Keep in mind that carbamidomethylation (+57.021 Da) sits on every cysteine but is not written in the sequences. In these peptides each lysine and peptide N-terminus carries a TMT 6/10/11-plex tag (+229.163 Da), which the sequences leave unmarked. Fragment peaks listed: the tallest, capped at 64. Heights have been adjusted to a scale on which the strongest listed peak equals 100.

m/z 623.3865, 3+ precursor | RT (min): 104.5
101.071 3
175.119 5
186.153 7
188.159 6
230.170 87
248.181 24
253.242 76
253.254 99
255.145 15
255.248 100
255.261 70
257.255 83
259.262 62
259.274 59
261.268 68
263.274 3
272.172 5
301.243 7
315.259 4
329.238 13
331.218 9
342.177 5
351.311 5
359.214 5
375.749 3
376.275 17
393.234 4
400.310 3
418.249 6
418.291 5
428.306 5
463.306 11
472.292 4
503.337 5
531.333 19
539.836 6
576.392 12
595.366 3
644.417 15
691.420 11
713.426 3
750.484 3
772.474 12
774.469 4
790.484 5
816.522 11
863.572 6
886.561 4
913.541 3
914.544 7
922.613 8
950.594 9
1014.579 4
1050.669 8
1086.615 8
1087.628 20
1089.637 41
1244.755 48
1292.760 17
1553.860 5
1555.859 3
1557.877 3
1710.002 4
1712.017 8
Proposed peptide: YKLSQVDLSK
Confidence: very likely
Modified residues: only the fixed ones
Explained intensity: 16%
Cleavages seen: 8 of 9
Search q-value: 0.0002
Fragment matches: 376.275 is y1, 463.306 is y2, 576.392 is y3, 691.420 is y4, 790.484 is y5, 393.234 is b1, 750.484 is b2, 375.749 is b2++, 863.572 is b3, 539.836 is b5++, 1292.760 is b7, 772.474 is y5-H2O, 101.071 is imm Q, 230.170 is cleaved tag
Further peaks fit a co-eluting peptide: TSIIQLSPR (2+), giving 175.119 is y1, 272.172 is y2, 418.249 is b2, 531.333 is b3, 644.417 is b4, 713.426 is y6, 913.541 is y8

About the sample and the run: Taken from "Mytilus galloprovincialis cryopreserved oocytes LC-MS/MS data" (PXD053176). The origin of the sample is Mytilus galloprovincialis. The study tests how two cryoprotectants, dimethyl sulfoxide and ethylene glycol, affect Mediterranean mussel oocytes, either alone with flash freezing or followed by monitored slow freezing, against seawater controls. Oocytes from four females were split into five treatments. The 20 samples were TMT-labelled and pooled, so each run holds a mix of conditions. Experimental condition: material: oocytes; multiplexed conditions: seawater control, DMSO 1.5 M, ethylene glycol 1.5 M, each cryoprotectant with flash freezing or monitored slow freezing; fraction: 7. Enzymatic digestion was performed using trypsin. The experiment used LTQ Orbitrap Elite as its mass spectrometer.